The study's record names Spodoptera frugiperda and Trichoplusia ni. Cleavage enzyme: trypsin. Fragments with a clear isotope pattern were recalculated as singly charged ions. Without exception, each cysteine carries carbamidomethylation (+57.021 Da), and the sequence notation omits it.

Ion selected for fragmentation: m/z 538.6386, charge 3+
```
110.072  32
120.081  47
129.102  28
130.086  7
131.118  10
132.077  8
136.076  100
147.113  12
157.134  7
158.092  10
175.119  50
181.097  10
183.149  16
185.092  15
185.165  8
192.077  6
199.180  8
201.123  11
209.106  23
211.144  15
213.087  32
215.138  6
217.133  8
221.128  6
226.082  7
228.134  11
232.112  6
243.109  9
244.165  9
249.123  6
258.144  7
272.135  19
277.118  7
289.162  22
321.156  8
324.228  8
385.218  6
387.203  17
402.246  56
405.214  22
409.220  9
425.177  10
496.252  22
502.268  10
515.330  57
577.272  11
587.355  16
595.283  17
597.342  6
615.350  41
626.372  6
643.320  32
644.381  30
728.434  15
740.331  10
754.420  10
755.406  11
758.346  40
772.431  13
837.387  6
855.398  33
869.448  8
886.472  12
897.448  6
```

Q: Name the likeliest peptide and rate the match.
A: KFEPIINQEIINR - 99%

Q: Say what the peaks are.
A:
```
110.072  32 ?
120.081  47 imm(F)
129.102  28 ?
130.086  7 ?
131.118  10 ?
132.077  8 ?
136.076  100 ?
147.113  12 ?
157.134  7 ?
158.092  10 y1-NH3
175.119  50 y1
181.097  10 ?
183.149  16 int PI-CO
185.092  15 ?
185.165  8 ?
192.077  6 ?
199.180  8 ?
201.123  11 ?
209.106  23 ?
211.144  15 int PI
213.087  32 ?
215.138  6 ?
217.133  8 ?
221.128  6 ?
226.082  7 ?
228.134  11 int IN
232.112  6 ?
243.109  9 int NQ
244.165  9 ?
249.123  6 int FE-CO
258.144  7 ?
272.135  19 y2-NH3
277.118  7 int FE
289.162  22 y2
321.156  8 ?
324.228  8 int PII
385.218  6 y3-NH3
387.203  17 b3-H2O
402.246  56 y3
405.214  22 b3
409.220  9 ?
425.177  10 ?
496.252  22 ?
502.268  10 b4
515.330  57 y4
577.272  11 ?
587.355  16 a5
595.283  17 ?
597.342  6 b5-H2O
615.350  41 b5
626.372  6 ?
643.320  32 ?
644.381  30 ?
728.434  15 b6
740.331  10 ?
754.420  10 y6-H2O
755.406  11 y6-NH3
758.346  40 ?
772.431  13 y6
837.387  6 ?
855.398  33 ?
869.448  8 y7-NH3
886.472  12 y7
897.448  6 ?
```